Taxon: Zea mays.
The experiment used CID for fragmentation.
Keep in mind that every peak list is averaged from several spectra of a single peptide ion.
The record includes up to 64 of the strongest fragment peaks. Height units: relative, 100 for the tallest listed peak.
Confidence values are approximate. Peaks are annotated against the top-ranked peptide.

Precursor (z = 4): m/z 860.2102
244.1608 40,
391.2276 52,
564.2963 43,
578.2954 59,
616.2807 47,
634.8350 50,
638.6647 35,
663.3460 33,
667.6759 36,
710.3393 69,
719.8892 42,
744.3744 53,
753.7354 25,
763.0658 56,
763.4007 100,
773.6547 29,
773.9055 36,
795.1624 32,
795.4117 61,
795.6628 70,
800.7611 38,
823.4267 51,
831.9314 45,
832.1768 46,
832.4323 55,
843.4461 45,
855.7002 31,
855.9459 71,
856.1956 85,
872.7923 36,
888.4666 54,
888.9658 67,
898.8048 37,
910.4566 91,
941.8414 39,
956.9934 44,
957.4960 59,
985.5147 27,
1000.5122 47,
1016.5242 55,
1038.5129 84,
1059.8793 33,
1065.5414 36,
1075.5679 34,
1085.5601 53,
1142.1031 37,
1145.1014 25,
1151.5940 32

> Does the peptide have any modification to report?
Negative.

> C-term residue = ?
Residue: lysine (K).

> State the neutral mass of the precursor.
A neutral mass of 3436.812 Da follows from (m/z − 1.00728) × 4.

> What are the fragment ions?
{"y2 +PK": 244.1608, "y3 +F": 391.2276, "y6 +GFD": 710.3393, "y7 +L": 823.4267, "y8 +S": 910.4566, "y9 +Q": 1038.5129, "y10 +L": 1151.5940, "y16(2+)": 888.4666, "y17(2+) +H": 956.9934, "y18(2+) +S": 1000.5122, "y20(2+) +GL": 1085.5601, "y21(2+) +L": 1142.1031, "y25(3+)": 898.8048, "y29(3+)": 1059.8793, "y29(4+)": 795.1624, "b5": 616.2807, "b6 +K": 744.3744, "b10(2+)": 578.2954, "b11(2+) +L": 634.8350, "b12(2+) +G": 663.3460, "b13(2+) +L": 719.8892, "b14(2+) +S": 763.4007, "b15(2+) +H": 831.9314, "b20(2+)": 1075.5679, "b21(3+) +H": 763.0658, "b22(3+) +L": 800.7611, "b23(3+) +Q": 843.4461, "b28(3+)": 1016.5242, "b29(3+) +F": 1065.5414, "p-18(4+)": 855.7002, "p-17(4+)": 855.9459, "y29(4+) M+1": 795.4117, "y29(4+) M+2": 795.6628, "b15(2+) M+1": 832.4323, "p-17(4+) M+1": 856.1956, "y16(2+) M+1": 888.9658, "y17(2+) M+1": 957.4960}

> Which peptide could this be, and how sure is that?
IFSHMKPNSILGLSHGFLLGHLQSLGFDFPK (firm)